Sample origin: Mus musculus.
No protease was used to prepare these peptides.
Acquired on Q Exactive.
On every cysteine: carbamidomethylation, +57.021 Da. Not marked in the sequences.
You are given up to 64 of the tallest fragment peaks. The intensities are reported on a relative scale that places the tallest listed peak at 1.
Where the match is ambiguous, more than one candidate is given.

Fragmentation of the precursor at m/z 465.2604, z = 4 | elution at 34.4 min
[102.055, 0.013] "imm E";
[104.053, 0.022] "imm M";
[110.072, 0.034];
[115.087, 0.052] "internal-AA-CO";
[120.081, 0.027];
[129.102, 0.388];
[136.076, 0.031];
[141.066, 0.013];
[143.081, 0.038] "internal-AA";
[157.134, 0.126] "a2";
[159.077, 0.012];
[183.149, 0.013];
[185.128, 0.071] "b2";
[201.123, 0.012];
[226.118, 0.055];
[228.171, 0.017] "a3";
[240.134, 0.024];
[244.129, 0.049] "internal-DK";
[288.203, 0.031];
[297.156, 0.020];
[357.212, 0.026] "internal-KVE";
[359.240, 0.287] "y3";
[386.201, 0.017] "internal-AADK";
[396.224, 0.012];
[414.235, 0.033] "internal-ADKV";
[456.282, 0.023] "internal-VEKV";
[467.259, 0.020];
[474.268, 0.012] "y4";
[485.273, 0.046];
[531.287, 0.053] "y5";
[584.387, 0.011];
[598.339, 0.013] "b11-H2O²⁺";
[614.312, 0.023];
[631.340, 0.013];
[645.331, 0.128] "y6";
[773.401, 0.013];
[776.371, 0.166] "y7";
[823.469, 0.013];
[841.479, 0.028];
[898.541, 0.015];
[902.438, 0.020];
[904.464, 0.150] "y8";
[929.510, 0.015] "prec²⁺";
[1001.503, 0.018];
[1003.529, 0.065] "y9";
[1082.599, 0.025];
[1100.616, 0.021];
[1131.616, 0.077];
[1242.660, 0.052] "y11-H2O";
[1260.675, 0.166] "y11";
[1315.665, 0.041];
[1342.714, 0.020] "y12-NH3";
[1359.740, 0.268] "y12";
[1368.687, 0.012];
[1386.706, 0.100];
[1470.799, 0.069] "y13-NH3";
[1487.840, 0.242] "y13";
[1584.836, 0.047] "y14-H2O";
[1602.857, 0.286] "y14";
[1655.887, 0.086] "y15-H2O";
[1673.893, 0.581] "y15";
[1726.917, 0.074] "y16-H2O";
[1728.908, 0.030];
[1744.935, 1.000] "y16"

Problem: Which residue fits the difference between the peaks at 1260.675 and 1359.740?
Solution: The observed gap, 99.065, agrees with the residue mass of valine (V), 99.068.

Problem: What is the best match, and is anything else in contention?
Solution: IAADKVEKVKMNGDLRA
How sure: 0.99